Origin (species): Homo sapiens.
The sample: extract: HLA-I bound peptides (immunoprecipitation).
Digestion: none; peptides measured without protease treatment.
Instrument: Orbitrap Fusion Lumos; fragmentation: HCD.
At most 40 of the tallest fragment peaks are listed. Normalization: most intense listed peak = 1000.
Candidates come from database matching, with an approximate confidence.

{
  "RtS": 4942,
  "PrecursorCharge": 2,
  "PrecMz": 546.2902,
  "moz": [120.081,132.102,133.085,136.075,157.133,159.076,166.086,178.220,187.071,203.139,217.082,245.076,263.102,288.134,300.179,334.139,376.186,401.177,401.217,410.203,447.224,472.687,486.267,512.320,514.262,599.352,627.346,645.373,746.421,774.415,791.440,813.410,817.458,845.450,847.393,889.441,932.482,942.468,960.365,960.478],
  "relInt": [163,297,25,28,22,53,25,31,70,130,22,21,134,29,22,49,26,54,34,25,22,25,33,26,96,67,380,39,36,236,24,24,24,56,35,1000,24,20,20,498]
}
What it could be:
#1 DERIIFDAL, very strong, 99%
Modified residues: none; Formula: C49H78N12O16; Precursor mass error: -0.0 ppm; Precursor neutral mass: 1090.566 Da; Order not fixed by the main ion series: D1-E2
Ion assignments:
  120.081 Imm-F
  132.102 y1
  159.076 internal-DA-CO
  187.071 internal-DA
  203.139 y2
  217.082 a2
  245.076 b2
  263.102 internal-FD
  334.139 internal-FDA
  376.186 internal-IFD
  401.177 b3
  447.224 y4-H2O
  486.267 a4
  512.320 internal-ERII
  514.262 b4
  599.352 a5
  627.346 b5
  746.421 a6
  774.415 b6
  889.441 b7
  932.482 a8
  942.468 b8-H2O
  960.478 b8